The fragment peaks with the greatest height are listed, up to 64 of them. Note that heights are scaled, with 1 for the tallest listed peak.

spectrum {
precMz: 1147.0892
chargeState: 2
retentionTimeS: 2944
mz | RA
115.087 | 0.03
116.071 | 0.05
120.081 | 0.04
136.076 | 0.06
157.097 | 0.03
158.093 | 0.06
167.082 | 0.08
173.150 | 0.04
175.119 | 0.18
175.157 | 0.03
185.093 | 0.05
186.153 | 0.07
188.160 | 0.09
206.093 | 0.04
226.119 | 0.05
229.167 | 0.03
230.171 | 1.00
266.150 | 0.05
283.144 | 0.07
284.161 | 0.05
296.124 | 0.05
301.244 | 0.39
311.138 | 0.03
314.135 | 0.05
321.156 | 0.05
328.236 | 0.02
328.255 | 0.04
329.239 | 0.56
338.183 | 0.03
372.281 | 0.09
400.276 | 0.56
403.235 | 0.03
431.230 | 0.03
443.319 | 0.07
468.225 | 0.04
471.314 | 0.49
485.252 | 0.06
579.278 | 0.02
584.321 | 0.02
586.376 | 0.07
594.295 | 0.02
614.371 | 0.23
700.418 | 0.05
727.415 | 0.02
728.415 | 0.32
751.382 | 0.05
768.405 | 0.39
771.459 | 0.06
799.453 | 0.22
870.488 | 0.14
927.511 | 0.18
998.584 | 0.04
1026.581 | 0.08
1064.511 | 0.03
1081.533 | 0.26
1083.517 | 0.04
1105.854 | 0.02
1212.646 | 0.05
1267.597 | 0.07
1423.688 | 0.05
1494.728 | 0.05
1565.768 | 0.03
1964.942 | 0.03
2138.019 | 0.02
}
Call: (tmt)-VAAE(me)NAAGVGEPSEPSVFYR (prob. 90%)
Modifications: a TMT 6/10/11-plex tag on the N-terminus and methylation on E4 | Calculated mass: 2292.1589 Da | Precursor error: +2.1 ppm | Matched intensity: 91% | Backbone bonds with an ion: 15 of 19 | Protein match: Titin (Ttn, A2ASS6) | Location: 26765-26784 | Precursor neutral mass: 2292.164 Da | Residues the ladder does not order: G10-E11, P12-E14, P15-S16
Fragment assignments: {"120.08": "immonium F", "136.08": "immonium Y", "157.10": "int(GV)", "158.09": "y(1)-NH3", "167.08": "int(PS-H2O)", "175.12": "y(1)", "185.09": "int(PS)", "230.17": "tag ion", "266.15": "int(PSV-H2O)", "283.14": "int(FY-CO)", "284.16": "int(PSV)", "296.12": "int(EPS-H2O)", "301.24": "a(1)", "311.14": "int(FY)", "314.14": "int(EPS)", "321.16": "y(2)-NH3", "329.24": "b(1)", "338.18": "y(2)", "372.28": "a(2)", "400.28": "b(2)", "431.23": "int(PSVF)", "443.32": "a(3)", "468.23": "y(3)-NH3", "471.31": "b(3)", "485.25": "y(3)", "584.32": "y(4)", "586.38": "a(4)", "594.30": "int(PSVFY)", "614.37": "b(4)", "700.42": "a(5)", "728.42": "b(5)", "751.38": "y(6)-NH3", "768.41": "y(6)", "771.46": "a(6)", "799.45": "b(6)", "870.49": "b(7)", "927.51": "b(8)", "998.58": "a(9)", "1026.58": "b(9)", "1064.51": "y(9)-NH3", "1081.53": "y(9)", "1212.65": "b(11)", "1267.60": "y(11)", "1423.69": "y(13)", "1494.73": "y(14)", "1565.77": "y(15)", "1964.94": "y(19)"}

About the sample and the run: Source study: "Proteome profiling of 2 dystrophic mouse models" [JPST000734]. Organism: Mus musculus. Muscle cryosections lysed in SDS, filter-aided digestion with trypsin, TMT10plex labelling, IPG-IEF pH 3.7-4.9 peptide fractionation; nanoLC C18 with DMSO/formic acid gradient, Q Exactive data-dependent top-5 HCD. The sample: strain: C57BL/6 background; material: tibialis anterior muscle; health: mixed: healthy and Duchenne muscular dystrophy models; time: 16 weeks of age; multiplexed genotypes: wild type, mdx, mdx52 (3 mice each); fraction: IEF fraction 57. The protease here was trypsin. Acquired on Q Exactive with HCD.